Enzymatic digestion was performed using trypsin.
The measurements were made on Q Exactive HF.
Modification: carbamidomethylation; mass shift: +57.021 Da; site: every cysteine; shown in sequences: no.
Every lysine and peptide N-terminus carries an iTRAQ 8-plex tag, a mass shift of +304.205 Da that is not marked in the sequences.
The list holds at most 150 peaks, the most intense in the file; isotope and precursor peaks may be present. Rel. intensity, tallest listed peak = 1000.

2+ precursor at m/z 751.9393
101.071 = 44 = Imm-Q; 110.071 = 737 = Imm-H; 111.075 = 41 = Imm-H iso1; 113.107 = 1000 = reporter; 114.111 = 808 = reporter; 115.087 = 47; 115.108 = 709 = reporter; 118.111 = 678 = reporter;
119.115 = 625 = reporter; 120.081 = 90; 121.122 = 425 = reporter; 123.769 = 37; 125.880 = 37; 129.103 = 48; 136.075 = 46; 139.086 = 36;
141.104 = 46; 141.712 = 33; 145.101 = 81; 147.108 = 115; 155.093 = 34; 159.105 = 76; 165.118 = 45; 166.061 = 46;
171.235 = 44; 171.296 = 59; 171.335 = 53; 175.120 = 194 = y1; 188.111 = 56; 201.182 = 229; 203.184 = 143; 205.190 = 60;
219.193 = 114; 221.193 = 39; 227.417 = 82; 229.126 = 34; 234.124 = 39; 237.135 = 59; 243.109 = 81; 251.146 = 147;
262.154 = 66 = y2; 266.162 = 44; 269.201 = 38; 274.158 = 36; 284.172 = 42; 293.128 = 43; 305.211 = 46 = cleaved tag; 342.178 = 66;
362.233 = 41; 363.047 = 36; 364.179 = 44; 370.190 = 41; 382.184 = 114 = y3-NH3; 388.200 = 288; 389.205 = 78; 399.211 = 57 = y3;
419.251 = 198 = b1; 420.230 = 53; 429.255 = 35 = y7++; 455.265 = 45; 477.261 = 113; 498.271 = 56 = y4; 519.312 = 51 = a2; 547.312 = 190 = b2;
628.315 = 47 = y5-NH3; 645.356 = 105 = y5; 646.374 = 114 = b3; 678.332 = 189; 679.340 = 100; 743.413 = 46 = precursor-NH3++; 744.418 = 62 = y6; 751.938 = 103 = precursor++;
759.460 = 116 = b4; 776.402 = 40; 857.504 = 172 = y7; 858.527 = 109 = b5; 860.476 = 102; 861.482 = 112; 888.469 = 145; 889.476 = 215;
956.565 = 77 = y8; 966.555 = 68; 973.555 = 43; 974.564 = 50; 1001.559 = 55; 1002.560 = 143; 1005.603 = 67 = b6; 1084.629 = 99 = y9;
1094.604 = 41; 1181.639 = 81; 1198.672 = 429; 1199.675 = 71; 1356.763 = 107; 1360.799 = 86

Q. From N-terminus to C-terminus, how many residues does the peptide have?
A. The peptide has 10 residues.

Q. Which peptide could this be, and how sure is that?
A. NQVLVFVHSR
Confidence: 99%

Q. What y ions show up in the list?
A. y1, y2, y3, y4, y5, y6, y7, y8 and y9.

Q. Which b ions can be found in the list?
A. b1, b2, b3, b4, b5 and b6.

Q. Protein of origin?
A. U5 small nuclear ribonucleoprotein 200 kDa helicase (SNRNP200, A0A452FFG2), residues 719 to 728 (not unique: other genes encoding it, 1).